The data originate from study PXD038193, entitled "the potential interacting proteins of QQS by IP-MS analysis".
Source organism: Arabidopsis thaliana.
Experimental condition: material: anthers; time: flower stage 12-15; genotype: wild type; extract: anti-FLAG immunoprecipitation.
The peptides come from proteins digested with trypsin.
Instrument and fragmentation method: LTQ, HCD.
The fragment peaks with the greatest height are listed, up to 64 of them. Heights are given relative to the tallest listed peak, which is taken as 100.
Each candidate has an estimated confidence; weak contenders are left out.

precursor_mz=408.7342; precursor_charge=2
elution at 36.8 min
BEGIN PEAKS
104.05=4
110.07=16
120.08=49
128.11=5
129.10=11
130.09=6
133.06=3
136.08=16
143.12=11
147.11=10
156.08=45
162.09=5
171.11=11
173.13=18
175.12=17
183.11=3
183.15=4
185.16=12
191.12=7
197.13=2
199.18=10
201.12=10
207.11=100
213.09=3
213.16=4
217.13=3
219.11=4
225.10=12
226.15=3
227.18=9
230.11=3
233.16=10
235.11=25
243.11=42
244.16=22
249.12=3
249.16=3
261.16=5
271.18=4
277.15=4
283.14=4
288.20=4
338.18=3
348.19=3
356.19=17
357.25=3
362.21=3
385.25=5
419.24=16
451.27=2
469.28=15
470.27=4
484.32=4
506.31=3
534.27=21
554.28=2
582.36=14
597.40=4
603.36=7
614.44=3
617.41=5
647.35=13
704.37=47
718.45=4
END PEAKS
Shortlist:
- SFILLSH - strong
PTMs: none | Molecular formula: C39H61N9O10 | Intensity explained: 55% | Bonds covered: 5 of 6 | Neutral mass: 815.454 Da | Termini: one end was not made by the enzyme | Order not fixed by the main ion series: S1-F2
Annotated peaks:
BEGIN PEAKS
104.05=4 none
110.07=16 imm. H
120.08=49 imm. F
128.11=5 none
129.10=11 none
130.09=6 none
133.06=3 none
136.08=16 none
143.12=11 none
147.11=10 none
156.08=45 y1
162.09=5 none
171.11=11 none
173.13=18 int LS-CO
175.12=17 none
183.11=3 int LS-H2O
183.15=4 none
185.16=12 none
191.12=7 none
197.13=2 none
199.18=10 int IL-CO
201.12=10 int LS
207.11=100 a2
213.09=3 none
213.16=4 none
217.13=3 none
219.11=4 none
225.10=12 y2-H2O
226.15=3 none
227.18=9 int IL
230.11=3 none
233.16=10 int FI-CO
235.11=25 b2
243.11=42 y2
244.16=22 none
249.12=3 none
249.16=3 none
261.16=5 int FI
271.18=4 none
277.15=4 none
283.14=4 none
288.20=4 none
338.18=3 y3-H2O
348.19=3 b3
356.19=17 y3
357.25=3 none
362.21=3 none
385.25=5 none
419.24=16 none
451.27=2 y4-H2O
469.28=15 y4
470.27=4 none
484.32=4 none
506.31=3 none
534.27=21 none
554.28=2 none
582.36=14 y5
597.40=4 none
603.36=7 none
614.44=3 none
617.41=5 none
647.35=13 none
704.37=47 none
718.45=4 none
END PEAKS